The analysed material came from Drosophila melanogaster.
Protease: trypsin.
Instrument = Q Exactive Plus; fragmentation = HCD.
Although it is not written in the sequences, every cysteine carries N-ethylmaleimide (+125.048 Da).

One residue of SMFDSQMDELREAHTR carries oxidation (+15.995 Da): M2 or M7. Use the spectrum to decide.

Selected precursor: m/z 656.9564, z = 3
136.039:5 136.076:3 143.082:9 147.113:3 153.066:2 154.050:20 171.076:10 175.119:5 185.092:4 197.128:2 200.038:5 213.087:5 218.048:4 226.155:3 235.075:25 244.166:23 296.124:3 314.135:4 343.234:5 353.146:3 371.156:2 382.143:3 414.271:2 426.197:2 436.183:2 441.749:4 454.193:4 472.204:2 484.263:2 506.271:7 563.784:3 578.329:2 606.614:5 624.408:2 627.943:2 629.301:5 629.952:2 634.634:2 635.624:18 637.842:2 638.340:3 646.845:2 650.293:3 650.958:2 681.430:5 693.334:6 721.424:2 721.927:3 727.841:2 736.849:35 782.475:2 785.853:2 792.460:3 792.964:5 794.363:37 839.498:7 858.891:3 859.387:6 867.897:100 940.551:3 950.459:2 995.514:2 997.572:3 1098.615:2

With the modification at M2, the peptide reads SM[Oxidation]FDSQMDELREAHTR. When tested against y_12++ at 736.849, y_13++ at 794.363 and y_14++ at 867.897, the placement at M2 holds and the placement at M7 does not.

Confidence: secure, 99%
What each peak is: 175.119: y_1 | 484.263: y_4 | 441.749: y_7++ | 506.271: y_8++ | 563.784: y_9++ | 629.301: y_10++ | 693.334: y_11++ | 736.849: y_12++ | 794.363: y_13++ | 867.897: y_14++ | 627.943: y_15+++ | 235.075: b_2 | 382.143: b_3 | 727.841: y_12-H2O++ | 785.853: y_13-NH3++ | 858.891: y_14-H2O++ | 859.387: y_14-NH3++ | 171.076: b_2-CH4SO | 635.624: precursor-CH4SO+++ | 650.958: precursor-H2O+++